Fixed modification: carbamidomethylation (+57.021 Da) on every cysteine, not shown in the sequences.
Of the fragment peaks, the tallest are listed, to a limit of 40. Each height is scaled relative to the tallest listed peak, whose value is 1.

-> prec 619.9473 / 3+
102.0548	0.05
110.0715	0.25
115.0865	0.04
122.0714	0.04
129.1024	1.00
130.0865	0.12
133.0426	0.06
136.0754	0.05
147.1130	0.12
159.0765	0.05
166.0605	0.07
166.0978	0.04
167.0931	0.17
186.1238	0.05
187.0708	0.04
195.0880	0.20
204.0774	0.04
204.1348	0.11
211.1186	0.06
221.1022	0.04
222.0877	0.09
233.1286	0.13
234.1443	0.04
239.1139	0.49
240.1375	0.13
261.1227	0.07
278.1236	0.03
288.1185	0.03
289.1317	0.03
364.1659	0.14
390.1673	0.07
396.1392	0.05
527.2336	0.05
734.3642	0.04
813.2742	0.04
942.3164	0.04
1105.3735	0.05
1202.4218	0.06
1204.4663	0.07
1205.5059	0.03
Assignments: 147.11 [y1 +K], 204.13 [y2 +G], 364.17 [y3 +C], 527.23 [y4 +Y], 239.11 [b2 +TH], 129.10 [y1-H2O], 130.09 [y1-NH3], 186.12 [y2-H2O], 221.10 [b2-H2O], 211.12 [a2], 288.12 [internal TGE], 390.17 [internal PYE], 102.05 [immonium E], 110.07 [immonium H], 133.04 [immonium C(cam)], 136.08 [immonium Y]
Best candidate: THTGEKPYECKYCGK
Conf.: 90%
Close rivals: nothing close
Mods: only the fixed ones; Error: +0.8 ppm; Intensity explained: 63%; Backbone bonds with an ion: 5 of 14; Measured neutral mass: 1856.820 Da; Stretches of unproven order: T1-H2, T3-K11

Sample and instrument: Precursor fragmentation: HCD. The peptides are synthetic standards.